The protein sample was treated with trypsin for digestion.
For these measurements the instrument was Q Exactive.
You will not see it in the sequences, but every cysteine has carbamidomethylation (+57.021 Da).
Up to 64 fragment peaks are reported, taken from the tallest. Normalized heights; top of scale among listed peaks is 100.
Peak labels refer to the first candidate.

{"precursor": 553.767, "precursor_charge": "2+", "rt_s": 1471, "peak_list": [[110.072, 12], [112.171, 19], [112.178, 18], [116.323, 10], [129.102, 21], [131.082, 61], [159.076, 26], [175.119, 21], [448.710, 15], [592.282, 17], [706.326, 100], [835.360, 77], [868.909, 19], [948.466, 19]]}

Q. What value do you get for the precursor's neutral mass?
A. Taking the proton mass 1.00728 off the m/z and then multiplying by 2 gives 1105.519 Da.

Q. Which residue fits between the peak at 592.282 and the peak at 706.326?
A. Gap: 114.044 | Match: asparagine (N) | Residue mass: 114.043

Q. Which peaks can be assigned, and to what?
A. 706.326 is y6+, 835.360 is y7+, 131.082 is a2+, 159.076 is b2+, 175.119 is y1+, 948.466 is y8+, 592.282 is y5+

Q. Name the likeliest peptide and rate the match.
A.
- SALENTNAMR (confident, 99%)